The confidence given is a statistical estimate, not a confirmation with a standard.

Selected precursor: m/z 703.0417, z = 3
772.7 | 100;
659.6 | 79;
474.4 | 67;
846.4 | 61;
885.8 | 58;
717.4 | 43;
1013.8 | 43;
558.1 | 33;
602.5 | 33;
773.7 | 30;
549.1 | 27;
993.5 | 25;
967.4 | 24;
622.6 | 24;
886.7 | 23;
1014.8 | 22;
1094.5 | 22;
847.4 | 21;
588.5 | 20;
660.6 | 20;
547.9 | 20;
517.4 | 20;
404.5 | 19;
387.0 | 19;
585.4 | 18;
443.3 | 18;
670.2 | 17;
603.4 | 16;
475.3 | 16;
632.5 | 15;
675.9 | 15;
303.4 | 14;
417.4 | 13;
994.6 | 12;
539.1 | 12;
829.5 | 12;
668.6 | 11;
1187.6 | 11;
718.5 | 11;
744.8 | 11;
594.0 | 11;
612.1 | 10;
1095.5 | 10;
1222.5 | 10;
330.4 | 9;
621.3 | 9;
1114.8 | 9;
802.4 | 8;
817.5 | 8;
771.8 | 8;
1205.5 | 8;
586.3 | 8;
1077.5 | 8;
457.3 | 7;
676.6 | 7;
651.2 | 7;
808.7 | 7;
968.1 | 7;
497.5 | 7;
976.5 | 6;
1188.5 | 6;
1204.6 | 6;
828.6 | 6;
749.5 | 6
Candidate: [iTRAQ8plex]-VIAALLQTM[Oxidation]EDQGNQR - secure
PTMs: an iTRAQ 8-plex tag on the N-terminus and oxidation on M9
Calculated mass: 2106.1046 Da
Error: -0.6 ppm
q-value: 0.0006
Observed mass: 2106.103 Da
Fragment ions:
m/z 303.4: y2
m/z 404.5: b1
m/z 417.4: y3
m/z 457.3: y4-NH3
m/z 474.4: y4
m/z 475.3: y4 M+1
m/z 497.5: y8++
m/z 517.4: b2
m/z 547.9: y9++
m/z 549.1: b8-H2O++
m/z 558.1: b8++
m/z 585.4: y5-NH3
m/z 586.3: y5-NH3 M+1
m/z 588.5: b3
m/z 602.5: y5
m/z 603.4: y5 M+1
m/z 612.1: y10++
m/z 622.6: b9-H2O++
m/z 659.6: b4
m/z 660.6: b4 M+1
m/z 668.6: y11++
m/z 717.4: y6
m/z 718.5: y6 M+1
m/z 772.7: b5
m/z 773.7: b5 M+1
m/z 808.7: b12-H2O++
m/z 817.5: b12++
m/z 828.6: y7-H2O
m/z 829.5: y7-NH3
m/z 846.4: y7
m/z 847.4: y7 M+1
m/z 885.8: b6
m/z 886.7: b6 M+1
m/z 967.4: b15++
m/z 976.5: y8-NH3
m/z 993.5: y8
m/z 994.6: y8 M+1
m/z 1013.8: b7
m/z 1014.8: b7 M+1
m/z 1077.5: y9-NH3
m/z 1094.5: y9
m/z 1095.5: y9 M+1
m/z 1114.8: b8
m/z 1204.6: y10-H2O
m/z 1205.5: y10-NH3
m/z 1222.5: y10

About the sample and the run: Organism of origin: Rattus rattus. Sample details: material: INS-1E insulinoma cells; strain: INS-1E. The proteins underwent trypsin digestion. For these measurements the instrument was LTQ Orbitrap Velos and fragmentation was done by CID. Fragments were measured at unit resolution, so match them within 0.5 m/z.